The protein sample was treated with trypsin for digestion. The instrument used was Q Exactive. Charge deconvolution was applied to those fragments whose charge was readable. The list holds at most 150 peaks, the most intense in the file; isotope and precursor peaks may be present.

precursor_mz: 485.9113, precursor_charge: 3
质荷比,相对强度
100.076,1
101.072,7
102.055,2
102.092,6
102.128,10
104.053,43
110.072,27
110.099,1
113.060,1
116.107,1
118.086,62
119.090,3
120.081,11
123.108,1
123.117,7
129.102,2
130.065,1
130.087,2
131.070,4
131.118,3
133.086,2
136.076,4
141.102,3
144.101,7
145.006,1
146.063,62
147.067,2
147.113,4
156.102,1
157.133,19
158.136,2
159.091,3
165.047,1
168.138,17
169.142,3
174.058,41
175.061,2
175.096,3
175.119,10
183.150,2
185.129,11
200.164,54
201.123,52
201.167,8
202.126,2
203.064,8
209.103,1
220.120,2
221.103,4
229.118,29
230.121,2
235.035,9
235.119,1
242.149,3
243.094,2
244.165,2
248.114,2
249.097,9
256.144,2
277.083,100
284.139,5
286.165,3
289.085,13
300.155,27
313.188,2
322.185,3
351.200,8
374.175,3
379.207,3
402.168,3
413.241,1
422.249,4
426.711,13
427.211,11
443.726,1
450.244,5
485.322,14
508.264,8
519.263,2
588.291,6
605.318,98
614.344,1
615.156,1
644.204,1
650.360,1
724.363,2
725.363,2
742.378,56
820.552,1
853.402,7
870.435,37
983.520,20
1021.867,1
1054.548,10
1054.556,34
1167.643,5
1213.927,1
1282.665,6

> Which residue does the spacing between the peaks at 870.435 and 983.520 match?
The two peaks differ by 113.085; this matches leucine or isoleucine (L/I), residue mass 113.084.

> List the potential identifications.
[+42.0106]-MDIAIQHPWFR (99%)

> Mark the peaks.
101.07 → Imm-Q
104.05 → Imm-M
110.07 → Imm-H
120.08 → Imm-F
146.06 → a1
147.07 → a1 M+1
157.13 → internal-IA-28
158.14 → internal-IA-28 M+1
159.09 → Imm-W
174.06 → b1
175.06 → b1 M+1
175.12 → y1
185.13 → internal-IA
201.12 → internal-DI-28
202.13 → internal-DI-28 M+1
229.12 → internal-DI
230.12 → internal-DI M+1
235.12 → internal-HP
242.15 → internal-IQ
256.14 → internal-PW-28
284.14 → internal-PW
289.09 → b2
300.16 → internal-DIA
313.19 → internal-AIQ
322.19 → y2
374.18 → a3
379.21 → internal-IQH
402.17 → b3
413.24 → internal-DIAI
450.24 → internal-AIQH
508.26 → y3
519.26 → y8-17^2
588.29 → y4-17
605.32 → y4
742.38 → y5
853.40 → y6-17
870.44 → y6
983.52 → y7
1054.56 → y8
1167.64 → y9
1282.67 → y10

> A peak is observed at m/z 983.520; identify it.
m/z 983.520 is assigned as y7, that is, the last 7 residues (IQHPWFR), charge 1+.

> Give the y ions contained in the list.
y1, y2, y3, y4, y5, y6, y7, y8, y9 and y10.